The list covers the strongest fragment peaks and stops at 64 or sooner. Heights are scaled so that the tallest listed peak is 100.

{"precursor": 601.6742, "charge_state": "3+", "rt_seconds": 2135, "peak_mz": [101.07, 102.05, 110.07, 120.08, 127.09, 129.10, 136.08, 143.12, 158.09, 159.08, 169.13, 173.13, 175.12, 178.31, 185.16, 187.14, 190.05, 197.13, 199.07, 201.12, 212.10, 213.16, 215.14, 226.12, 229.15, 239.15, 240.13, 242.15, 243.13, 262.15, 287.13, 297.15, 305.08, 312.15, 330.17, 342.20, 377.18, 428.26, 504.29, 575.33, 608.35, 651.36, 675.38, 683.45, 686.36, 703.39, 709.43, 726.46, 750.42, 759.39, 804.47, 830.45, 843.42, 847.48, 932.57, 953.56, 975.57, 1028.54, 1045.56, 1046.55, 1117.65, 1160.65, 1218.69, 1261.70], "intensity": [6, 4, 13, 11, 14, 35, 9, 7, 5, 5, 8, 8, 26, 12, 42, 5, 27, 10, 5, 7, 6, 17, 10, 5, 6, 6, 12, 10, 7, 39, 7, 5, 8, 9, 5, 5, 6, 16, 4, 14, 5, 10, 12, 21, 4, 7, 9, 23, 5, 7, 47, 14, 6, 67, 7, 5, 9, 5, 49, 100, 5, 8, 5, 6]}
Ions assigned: y7+ = 847.48 | a2+ = 185.16 | y1+ = 175.12 | b2+ = 213.16 | y7-NH3+ = 830.45 | imm F = 120.08 | y5+ = 651.36 | y8+ = 975.57 | internal-LES-H2O = 312.15 | y10+ = 1160.65 | internal-TGQ = 287.13 | imm Q = 101.07 | y11+ = 1261.70 | y6+ = 750.42 | y1-NH3+ = 158.09 | b3+ = 342.20 | internal-LES = 330.17 | imm E = 102.05 | y4+ = 504.29
Candidates:
  VLESLTGQKPVFSK[Carbamyl]AR, 85%
PTMs: carbamylation on K14 | Molecular formula: C80H135N23O24 | Matched intensity: 29% | Backbone bonds with an ion: 10 of 15 | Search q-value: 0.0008 | Taxon: Scylla paramamosain

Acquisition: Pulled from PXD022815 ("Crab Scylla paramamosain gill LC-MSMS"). Taxon: Scylla paramamosain. Enzymatic digestion was performed using trypsin. Which instrument and fragmentation? Orbitrap Fusion Lumos and HCD.